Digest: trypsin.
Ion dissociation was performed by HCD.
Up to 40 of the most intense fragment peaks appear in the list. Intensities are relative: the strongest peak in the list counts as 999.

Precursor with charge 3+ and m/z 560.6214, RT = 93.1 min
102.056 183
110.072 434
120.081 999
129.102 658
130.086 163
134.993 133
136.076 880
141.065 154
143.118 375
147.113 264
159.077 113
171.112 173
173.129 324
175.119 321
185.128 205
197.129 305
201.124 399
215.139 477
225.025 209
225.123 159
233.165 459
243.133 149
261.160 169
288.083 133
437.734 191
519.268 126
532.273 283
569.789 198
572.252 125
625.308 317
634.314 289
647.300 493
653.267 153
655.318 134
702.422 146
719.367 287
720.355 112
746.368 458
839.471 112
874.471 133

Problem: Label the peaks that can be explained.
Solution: 102.056 = a1; 136.076 = imm Y; 143.118 = int LG-CO; 171.112 = int LG; 175.119 = y1; 215.139 = a2; 225.123 = b2-H2O; 243.133 = b2; 437.734 = y7^2; 519.268 = y8^2; 532.273 = y4; 569.789 = y9^2; 634.314 = y10^2; 647.300 = y5; 719.367 = y12^2; 746.368 = y6; 874.471 = y7

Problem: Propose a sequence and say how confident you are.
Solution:
1. ELGLETYKVN(deam)EVER: 99%

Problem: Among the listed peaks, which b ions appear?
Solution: b2.

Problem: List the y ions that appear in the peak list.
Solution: y1, y4, y5, y6, y7, y8, y9, y10 and y12.